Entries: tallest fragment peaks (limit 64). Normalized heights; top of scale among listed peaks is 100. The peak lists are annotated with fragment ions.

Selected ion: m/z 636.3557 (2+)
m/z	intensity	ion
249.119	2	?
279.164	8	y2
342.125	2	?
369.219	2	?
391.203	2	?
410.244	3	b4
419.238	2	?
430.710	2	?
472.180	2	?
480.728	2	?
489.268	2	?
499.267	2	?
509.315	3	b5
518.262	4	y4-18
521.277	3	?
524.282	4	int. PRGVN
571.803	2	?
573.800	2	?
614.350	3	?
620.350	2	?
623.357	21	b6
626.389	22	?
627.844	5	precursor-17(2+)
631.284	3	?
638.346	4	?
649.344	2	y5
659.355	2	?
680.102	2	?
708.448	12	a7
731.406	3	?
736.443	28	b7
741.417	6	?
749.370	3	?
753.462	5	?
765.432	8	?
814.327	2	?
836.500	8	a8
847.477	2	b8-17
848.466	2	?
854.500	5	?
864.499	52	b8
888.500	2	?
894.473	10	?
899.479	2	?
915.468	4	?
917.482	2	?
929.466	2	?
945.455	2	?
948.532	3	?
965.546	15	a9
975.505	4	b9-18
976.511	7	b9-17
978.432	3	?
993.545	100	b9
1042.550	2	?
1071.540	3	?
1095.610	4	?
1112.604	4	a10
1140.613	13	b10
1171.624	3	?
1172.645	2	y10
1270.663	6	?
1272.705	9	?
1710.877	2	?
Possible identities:
1) VPRGVNLQEFL | confident, 99%
Elemental formula: C58H94N16O16
Error: -5.1 ppm
Cleavages seen: 8 of 10
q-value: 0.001
Residues whose order the peaks leave open: P2-G4

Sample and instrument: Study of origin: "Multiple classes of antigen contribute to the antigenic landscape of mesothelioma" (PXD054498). The sample was prepared from Homo sapiens. Sample details: material: pleural effusion cells; clinical group: epithelioid malignant pleural mesothelioma; extract: HLA class I peptides (W6/32 immunoprecipitation). Sample preparation did not include digestion with a protease. Instrument used: Bruker Daltonics timsTOF series.